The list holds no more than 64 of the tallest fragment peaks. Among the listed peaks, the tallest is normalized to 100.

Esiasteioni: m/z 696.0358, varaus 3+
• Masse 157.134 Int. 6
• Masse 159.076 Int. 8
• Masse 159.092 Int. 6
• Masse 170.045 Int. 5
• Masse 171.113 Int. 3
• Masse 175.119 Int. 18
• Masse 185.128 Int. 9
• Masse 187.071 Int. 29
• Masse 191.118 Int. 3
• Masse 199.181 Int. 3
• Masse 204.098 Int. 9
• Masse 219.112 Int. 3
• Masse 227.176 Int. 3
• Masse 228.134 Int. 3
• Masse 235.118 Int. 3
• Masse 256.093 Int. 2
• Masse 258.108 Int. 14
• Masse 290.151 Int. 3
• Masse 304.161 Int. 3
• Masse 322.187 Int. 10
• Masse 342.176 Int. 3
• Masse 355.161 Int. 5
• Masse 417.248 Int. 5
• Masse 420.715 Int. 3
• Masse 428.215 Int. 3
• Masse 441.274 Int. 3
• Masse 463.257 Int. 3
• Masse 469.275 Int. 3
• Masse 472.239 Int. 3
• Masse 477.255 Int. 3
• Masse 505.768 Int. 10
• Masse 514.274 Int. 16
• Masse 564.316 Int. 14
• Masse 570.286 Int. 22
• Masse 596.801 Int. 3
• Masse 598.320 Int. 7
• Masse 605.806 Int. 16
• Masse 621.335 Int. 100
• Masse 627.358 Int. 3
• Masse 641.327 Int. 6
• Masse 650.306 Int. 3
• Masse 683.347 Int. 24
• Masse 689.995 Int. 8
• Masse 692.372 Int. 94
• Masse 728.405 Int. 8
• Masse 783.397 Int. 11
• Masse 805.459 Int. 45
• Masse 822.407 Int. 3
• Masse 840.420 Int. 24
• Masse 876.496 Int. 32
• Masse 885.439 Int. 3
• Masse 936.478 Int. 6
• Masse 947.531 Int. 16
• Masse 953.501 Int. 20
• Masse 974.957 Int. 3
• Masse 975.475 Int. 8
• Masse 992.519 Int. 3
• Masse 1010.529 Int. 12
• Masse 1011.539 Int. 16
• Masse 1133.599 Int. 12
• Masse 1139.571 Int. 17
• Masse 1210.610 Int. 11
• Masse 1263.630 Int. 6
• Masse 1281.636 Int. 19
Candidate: IGLGGAEGQGLGEAALAGFIER (prob. 99%)
Formula: C91H148N26O30
Theoretical neutral mass: 2085.0855 Da
Precursor error: +0.0 ppm
Matched intensity: 71%
Protein's organism: Paracoccus denitrificans
Neutral mass: 2085.086 Da
Order not fixed by the main ion series: I1-G2, L3-A6, G8-Q9
Ions assigned:
int(AL-CO): 157.13
int(EG-CO): 159.08
b2+: 171.11
y1+: 175.12
int(AL): 185.13
int(EG): 187.07
int(GLG): 228.13
int(GAE): 258.11
y2+: 304.16
y3+: 417.25
b6+: 469.28
y4+: 564.32
b7+: 598.32
y5+: 621.34
y6+: 692.37
b9+: 783.40
y7+: 805.46
b10-H2O+: 822.41
b10+: 840.42
y8+: 876.50
b11-NH3+: 936.48
y9+: 947.53
b11+: 953.50
b12-H2O+: 992.52
b12+: 1010.53
y11+: 1133.60
b13+: 1139.57
b14+: 1210.61
b15-H2O+: 1263.63
b15+: 1281.64

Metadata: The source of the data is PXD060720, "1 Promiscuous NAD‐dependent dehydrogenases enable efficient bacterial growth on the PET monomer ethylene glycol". Species of origin: Paracoccus denitrificans SD1. Sample conditions: material: cells. Enzyme used for proteolysis: trypsin. Fragmentation was carried out by HCD, with Orbitrap Exploris 480 as the instrument.